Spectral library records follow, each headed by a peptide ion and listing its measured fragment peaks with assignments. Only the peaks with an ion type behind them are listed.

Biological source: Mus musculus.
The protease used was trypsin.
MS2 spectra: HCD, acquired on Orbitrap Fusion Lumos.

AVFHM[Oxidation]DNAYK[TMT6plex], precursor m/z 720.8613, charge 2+
	120.0806 <22> = immonium F
	143.1176 <10> = a2+
	171.1125 <8> = b2+
	230.1698 <24> = intact tag
	376.2755 <42> = y1+
	384.2030 <3> = internal VFH
	427.2452 <15> = a4+
	455.2398 <13> = b4+
	530.2746 <33> = y7-CH4SO++
	538.2768 <4> = b5-CH4SO+
	539.3389 <39> = y2+
	562.2740 <11> = y7++
	603.8085 <7> = y8-CH4SO++
	610.3755 <23> = y3+
	635.8071 <3> = y8++
	653.3043 <3> = b6-CH4SO+
	688.8611 <10> = p-CH4SO++
	707.3920 <4> = y4-NH3+
	724.4188 <39> = y4+
	767.3485 <3> = b7-CH4SO+
	822.4199 <5> = y5-NH3+
	831.3433 <3> = b7+
	838.3848 <3> = b8-CH4SO+
	839.4454 <59> = y5+
	922.4824 <100> = y6-CH4SO+
	986.4795 <11> = y6+
	1059.5405 <16> = y7-CH4SO+
	1206.6113 <3> = y8-CH4SO+
Confidence: confident, 99%

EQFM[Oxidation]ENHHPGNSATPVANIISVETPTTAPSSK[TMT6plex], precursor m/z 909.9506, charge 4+
	169.0970 <4> = internal AP
	169.1334 <6> = internal PV-CO
	197.1284 <4> = internal PV
	230.1700 <8> = intact tag
	268.1656 <4> = internal PVA
	324.2000 <7> = y4++
	351.2027 <6> = y5-NH3++
	376.2758 <10> = y1+
	382.2085 <13> = internal PVAN
	463.3078 <9> = y2+
	495.2923 <6> = internal PVANI
	550.3400 <11> = y3+
	647.3925 <100> = y4+
	718.4297 <20> = y5+
	739.2997 <6> = b13-H2O++
	748.3060 <5> = b13++
	789.8234 <27> = b14-H2O++
	798.8284 <26> = b14++
	819.4777 <10> = y6+
	887.8843 <6> = b16-H2O++
	896.8889 <22> = b16++
	920.5249 <8> = y7+
	923.4008 <4> = b17-H2O++
	932.4075 <18> = b17++
	980.4241 <12> = b18-H2O++
	989.4290 <44> = b18++
	1005.4180 <6> = b8-CH4SO+
	1017.5775 <43> = y8+
	1041.4193 <4> = a8+
	1045.9708 <10> = b19++
	1051.4044 <5> = b8-H2O+
	1069.4156 <12> = b8+
	1118.6243 <9> = y9+
	1137.0226 <5> = b21-H2O++
	1247.6688 <4> = y10+
	1578.6367 <7> = b14-H2O+
	1596.6482 <7> = b14+
Confidence: probable, 95%